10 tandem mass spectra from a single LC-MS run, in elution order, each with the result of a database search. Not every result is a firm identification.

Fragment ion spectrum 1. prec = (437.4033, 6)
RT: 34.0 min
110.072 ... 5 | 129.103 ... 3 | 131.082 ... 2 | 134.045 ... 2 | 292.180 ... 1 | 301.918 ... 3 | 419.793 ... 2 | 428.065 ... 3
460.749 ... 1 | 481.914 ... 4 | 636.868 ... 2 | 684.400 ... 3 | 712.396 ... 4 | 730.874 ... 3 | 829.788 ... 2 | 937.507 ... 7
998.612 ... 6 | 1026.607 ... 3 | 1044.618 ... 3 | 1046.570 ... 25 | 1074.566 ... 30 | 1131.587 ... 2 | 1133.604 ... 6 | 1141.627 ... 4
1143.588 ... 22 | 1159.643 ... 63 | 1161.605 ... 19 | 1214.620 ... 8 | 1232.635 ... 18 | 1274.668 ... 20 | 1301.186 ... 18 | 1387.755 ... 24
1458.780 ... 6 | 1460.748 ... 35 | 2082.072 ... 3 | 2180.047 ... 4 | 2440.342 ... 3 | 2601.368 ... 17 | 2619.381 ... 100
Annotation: y1 +D = 134.045 | y9 = 1159.643 | y10 +D = 1274.668 | y11 +L = 1387.755 | y12 +A = 1458.780 | b5^2 = 292.180 | b6 +E = 712.396 | b9 +PGA = 937.507 | b10 +H = 1074.566 | b11 +S = 1161.605 | b12 +A = 1232.635 | b14 +LD = 1460.748 | b14^2 = 730.874 | y9-18 = 1141.627 | b9-17^2 = 460.749 | b11-18 = 1143.588 | b12-18 = 1214.620 | a6 = 684.400 | a10 = 1046.570 | a11 = 1133.604 | p = 2619.381 | imm H = 110.072
Peptide: RGRGREPGAHSALDTREEKRLLD
Confidence: 90%
Precursor neutral mass: 2618.376 Da

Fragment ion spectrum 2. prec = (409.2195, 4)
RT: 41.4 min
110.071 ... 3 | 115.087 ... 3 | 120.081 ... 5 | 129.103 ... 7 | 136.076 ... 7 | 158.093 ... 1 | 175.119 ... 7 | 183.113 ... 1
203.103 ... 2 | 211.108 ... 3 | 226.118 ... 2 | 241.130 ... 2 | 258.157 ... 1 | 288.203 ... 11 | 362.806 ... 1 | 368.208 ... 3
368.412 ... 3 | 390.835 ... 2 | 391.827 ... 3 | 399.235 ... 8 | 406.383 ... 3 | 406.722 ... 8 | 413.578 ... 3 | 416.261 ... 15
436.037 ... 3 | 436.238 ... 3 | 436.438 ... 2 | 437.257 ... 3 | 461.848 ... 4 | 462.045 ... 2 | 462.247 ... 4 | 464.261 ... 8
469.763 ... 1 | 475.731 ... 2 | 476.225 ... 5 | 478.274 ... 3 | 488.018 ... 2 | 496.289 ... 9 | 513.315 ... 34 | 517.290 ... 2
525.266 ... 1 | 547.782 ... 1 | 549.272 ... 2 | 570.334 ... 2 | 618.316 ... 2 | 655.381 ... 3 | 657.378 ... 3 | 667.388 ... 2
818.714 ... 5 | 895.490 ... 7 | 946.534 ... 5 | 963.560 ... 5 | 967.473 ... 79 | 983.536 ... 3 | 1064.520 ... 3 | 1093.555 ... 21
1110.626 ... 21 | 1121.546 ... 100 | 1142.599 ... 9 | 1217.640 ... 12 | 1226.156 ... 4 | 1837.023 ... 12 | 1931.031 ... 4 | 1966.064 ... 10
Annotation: y1 +R = 175.119 | y2 +L = 288.203 | y3 +Q = 416.261 | y4 +P = 513.315 | y5 +G = 570.334 | y6 +P = 667.388 | y8^2 +RD = 469.763 | y10 +GF = 1142.599 | b2 +TR = 258.157 | b5 +AYG = 549.272 | b8 +FRD = 967.473 | b9 +P = 1064.520 | b10 +G = 1121.546 | y1-17 = 158.093 | y3-17 = 399.235 | y4-17 = 496.289 | b2-17 = 241.130 | b8-17^2 = 475.731 | a10 = 1093.555 | PQ internal = 226.118 | GFRD internal = 476.225 | imm F = 120.081 | imm Y = 136.076
Peptide: TRAYGFRDPGPQLR
Confidence: 99%
Precursor neutral mass: 1632.849 Da

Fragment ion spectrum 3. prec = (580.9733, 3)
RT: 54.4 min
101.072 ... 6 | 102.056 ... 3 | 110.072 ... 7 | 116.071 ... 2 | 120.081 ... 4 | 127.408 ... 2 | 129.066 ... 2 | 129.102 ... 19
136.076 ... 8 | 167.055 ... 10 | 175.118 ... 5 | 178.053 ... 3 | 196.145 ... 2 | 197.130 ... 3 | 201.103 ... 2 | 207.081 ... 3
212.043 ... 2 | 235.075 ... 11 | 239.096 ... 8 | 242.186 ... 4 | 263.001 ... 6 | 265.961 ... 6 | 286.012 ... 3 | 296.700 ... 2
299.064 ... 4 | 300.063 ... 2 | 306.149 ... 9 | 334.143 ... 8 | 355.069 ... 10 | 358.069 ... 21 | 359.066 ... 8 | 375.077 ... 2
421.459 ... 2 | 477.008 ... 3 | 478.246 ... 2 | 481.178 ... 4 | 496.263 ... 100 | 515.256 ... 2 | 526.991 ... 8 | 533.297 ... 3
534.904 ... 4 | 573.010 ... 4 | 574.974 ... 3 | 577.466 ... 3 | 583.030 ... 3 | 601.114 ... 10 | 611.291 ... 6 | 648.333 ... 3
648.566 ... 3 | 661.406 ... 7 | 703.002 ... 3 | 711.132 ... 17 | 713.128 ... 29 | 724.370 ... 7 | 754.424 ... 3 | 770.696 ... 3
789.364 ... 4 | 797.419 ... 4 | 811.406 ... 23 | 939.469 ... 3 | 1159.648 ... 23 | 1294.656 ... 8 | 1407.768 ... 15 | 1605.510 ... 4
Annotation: y1 +R = 175.118 | y4 +PSH = 496.263 | y5 +D = 611.291 | y5^2 = 306.149 | y6 +L = 724.370 | y7 +S = 811.406 | y8 +Q = 939.469 | y12 = 1407.768 | b2 +M(ox)S = 235.075 | b3 +V = 334.143 | a2 = 207.081 | p-18^3 = 574.974 | LK internal = 242.186 | imm Q = 101.072 | imm H = 110.072
Peptide: M(ox)SVLKNLQSLDPSHR
Confidence: 99%
Precursor neutral mass: 1739.898 Da

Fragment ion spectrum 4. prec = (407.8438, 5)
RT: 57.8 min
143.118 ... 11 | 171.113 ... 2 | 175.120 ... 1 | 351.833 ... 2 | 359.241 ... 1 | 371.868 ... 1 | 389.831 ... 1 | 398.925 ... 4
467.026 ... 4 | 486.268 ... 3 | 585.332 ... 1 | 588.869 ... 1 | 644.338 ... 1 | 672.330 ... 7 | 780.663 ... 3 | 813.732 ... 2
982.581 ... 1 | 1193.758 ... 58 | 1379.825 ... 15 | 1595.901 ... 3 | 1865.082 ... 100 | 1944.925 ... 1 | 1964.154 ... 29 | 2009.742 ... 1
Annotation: y1 +R = 175.120 | y3 +LA = 359.241 | y11 = 1193.758 | y13 +GE = 1379.825 | y15 +TD = 1595.901 | y17 +LR = 1865.082 | y18 +V = 1964.154 | y18^2 = 982.581 | b2 +AV = 171.113 | y11-17^2 = 588.869 | a2 = 143.118 | LRTD internal = 486.268
Peptide: AVLRTDGEPRARLGALLAR
Confidence: 90%
Precursor neutral mass: 2034.183 Da

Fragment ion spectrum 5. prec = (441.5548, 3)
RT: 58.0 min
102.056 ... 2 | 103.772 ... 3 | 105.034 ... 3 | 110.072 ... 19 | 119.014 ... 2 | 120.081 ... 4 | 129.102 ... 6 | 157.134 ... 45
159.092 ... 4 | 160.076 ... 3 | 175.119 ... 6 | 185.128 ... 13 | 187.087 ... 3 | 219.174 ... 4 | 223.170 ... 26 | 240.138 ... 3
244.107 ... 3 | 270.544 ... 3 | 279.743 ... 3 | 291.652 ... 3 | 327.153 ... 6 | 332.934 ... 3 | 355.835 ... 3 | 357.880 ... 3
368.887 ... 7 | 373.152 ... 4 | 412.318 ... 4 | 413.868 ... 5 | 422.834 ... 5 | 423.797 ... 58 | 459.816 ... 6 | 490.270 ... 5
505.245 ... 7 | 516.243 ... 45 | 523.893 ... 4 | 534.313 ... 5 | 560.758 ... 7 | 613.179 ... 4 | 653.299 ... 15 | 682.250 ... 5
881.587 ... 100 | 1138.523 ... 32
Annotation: y1 +R = 175.119 | y4 +PED = 516.243 | y5 +H = 653.299 | y5^2 = 327.153 | y8^2 +GWL = 505.245 | y9 +E = 1138.523 | b2 +AL = 185.128 | y9-18^2 = 560.758 | a2 = 157.134 | GW internal = 244.107 | EGW internal = 373.152 | imm E = 102.056 | imm H = 110.072 | imm W = 159.092
Peptide: ALEGWLHPEDR
Confidence: 95%
Precursor neutral mass: 1321.643 Da

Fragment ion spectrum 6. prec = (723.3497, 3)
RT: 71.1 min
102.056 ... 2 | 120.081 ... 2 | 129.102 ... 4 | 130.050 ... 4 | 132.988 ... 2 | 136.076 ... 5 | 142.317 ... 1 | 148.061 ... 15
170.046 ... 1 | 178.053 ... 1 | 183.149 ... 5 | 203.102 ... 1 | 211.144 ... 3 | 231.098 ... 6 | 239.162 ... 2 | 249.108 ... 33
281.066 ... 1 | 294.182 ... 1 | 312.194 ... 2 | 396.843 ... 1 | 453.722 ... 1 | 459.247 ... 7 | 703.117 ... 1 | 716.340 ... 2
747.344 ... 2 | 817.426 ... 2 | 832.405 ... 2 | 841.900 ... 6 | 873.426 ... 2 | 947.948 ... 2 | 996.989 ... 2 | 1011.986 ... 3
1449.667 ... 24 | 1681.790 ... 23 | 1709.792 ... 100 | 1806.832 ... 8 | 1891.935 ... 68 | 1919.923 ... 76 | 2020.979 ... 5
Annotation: y1 +E = 148.061 | y2 +T = 249.108 | y4 +PI = 459.247 | b7 = 873.426 | b11 = 1449.667 | b13 +PY = 1709.792 | b14 +P = 1806.832 | b15 +I = 1919.923 | b16 +T = 2020.979 | y1-18 = 130.050 | y15-18 = 1891.935 | b11-18^2 = 716.340 | a1 = 102.056 | a2 = 231.098 | a13 = 1681.790 | PI-28 internal = 183.149 | PI internal = 211.144 | PIT-18 internal = 294.182 | PIT internal = 312.194 | imm F = 120.081 | imm Y = 136.076
Peptide: EEVRFPDRQYEPYPITE
Confidence: 90%
Precursor neutral mass: 2167.027 Da

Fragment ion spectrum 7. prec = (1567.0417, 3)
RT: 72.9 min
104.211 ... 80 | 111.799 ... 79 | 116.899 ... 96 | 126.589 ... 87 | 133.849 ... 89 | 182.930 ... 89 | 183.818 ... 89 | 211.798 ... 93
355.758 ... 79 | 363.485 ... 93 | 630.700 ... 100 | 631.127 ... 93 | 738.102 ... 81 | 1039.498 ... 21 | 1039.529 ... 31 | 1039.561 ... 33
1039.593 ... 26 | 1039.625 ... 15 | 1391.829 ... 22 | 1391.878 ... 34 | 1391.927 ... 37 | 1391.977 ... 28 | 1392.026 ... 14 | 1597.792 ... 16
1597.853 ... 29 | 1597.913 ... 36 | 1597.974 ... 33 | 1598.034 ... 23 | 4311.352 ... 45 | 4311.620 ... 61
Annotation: nothing assigned
Peptide: unidentified
Precursor neutral mass: 4698.103 Da

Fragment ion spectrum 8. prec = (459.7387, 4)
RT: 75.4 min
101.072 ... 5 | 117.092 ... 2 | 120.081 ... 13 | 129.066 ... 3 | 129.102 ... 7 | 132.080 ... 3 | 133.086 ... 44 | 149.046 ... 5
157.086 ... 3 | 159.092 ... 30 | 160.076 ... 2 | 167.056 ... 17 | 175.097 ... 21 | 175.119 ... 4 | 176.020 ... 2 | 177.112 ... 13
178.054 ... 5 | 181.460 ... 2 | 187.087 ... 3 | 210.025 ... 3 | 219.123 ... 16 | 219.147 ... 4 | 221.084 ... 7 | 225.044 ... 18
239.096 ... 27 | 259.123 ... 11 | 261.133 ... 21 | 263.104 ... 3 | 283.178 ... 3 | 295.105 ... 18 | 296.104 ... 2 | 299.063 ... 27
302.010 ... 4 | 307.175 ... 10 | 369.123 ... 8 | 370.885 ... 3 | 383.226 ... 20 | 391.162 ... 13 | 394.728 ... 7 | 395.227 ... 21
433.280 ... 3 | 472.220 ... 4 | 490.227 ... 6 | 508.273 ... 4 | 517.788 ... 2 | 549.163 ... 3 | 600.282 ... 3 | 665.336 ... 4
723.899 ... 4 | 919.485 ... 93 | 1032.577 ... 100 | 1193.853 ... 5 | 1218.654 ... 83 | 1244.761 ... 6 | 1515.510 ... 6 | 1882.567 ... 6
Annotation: y1 +R = 175.119 | y6^2 = 394.728 | y7 +M = 919.485 | y8 +L = 1032.577 | y9 +W = 1218.654 | b3 +QDF = 391.162 | b4 +V = 490.227 | y8-17^2 = 508.273 | b4-18 = 472.220 | b5-18 = 600.282 | a1 = 101.072 | DF internal = 263.104 | imm F = 120.081 | imm W = 159.092
Peptide: QDFVQWLMNTKRNR
Confidence: 98%
Precursor neutral mass: 1834.926 Da

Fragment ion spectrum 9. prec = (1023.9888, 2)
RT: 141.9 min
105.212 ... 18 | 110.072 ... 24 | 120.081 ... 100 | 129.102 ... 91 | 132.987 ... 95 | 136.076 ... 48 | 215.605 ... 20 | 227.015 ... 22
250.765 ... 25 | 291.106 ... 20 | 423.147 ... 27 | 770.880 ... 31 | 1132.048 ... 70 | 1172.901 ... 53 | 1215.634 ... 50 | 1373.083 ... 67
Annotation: nothing assigned
Peptide: no peptide assigned
Precursor neutral mass: 2045.963 Da

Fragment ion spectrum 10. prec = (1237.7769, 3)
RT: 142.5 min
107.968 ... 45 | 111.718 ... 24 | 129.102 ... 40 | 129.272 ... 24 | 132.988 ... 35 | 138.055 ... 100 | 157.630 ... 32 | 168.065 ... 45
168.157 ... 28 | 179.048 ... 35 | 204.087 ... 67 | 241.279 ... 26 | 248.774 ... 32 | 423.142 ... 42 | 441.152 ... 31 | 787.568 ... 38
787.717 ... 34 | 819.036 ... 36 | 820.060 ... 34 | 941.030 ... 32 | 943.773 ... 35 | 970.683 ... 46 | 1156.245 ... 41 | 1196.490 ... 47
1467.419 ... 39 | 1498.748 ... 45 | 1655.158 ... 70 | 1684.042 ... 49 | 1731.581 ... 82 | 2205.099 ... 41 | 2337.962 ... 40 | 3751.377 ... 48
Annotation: nothing assigned
Peptide: no reliable match
Precursor neutral mass: 3710.309 Da

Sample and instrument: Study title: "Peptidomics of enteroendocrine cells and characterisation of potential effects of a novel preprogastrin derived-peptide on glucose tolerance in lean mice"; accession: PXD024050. Source species: Mus musculus. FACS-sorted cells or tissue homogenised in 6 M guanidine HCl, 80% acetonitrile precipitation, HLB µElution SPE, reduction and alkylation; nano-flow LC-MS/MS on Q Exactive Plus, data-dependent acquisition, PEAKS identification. Sample preparation did not include digestion with a protease.